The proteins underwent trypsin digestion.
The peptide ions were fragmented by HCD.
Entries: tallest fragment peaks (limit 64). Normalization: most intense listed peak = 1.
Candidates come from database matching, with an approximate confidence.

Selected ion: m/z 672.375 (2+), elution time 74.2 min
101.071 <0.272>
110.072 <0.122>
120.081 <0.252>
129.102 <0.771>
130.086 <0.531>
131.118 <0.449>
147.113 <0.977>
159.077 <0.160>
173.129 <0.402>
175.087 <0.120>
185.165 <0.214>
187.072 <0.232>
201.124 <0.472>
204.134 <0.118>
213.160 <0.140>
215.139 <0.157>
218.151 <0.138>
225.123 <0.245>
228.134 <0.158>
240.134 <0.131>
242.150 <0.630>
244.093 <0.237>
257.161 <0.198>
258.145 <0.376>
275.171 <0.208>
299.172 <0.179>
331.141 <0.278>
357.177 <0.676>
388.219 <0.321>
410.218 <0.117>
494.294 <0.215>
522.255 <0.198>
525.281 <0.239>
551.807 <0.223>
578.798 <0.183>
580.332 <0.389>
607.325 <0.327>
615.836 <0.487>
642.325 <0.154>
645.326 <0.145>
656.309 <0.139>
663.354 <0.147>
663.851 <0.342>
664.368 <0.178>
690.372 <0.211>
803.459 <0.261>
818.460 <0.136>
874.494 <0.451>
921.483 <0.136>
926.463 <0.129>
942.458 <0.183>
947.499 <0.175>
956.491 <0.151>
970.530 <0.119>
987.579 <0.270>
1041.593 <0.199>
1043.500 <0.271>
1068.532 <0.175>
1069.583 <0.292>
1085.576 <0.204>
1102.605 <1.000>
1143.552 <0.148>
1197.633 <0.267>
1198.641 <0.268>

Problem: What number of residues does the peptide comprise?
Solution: The peptide has 11 residues.

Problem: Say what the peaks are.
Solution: y1 = 147.113; y2 = 275.171; y5 = 690.372; y6 = 803.459; y7 = 874.494; y8 = 987.579; y8²⁺ = 494.294; y9 = 1102.605; y9²⁺ = 551.807; y10²⁺ = 615.836; b2 = 242.150; b3 = 357.177; b9 = 1069.583; b10 = 1197.633; y1-H2O = 129.102; y1-NH3 = 130.086; y2-H2O = 257.161; y2-NH3 = 258.145; y9-NH3 = 1085.576; y10-NH3²⁺ = 607.325; b2-NH3 = 225.123; a9 = 1041.593; int VQ = 228.134; int QD = 244.093; imm(Q) = 101.071; b10 iso1 = 1198.641

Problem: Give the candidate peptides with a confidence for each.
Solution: IQDLAIRC(cam)VQK, probability 0.99

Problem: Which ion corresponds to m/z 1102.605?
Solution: That peak, m/z 1102.605, is y9: the last 9 residues (DLAIRCVQK), charge 1+.

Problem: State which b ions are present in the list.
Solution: b2, b3, b9 and b10.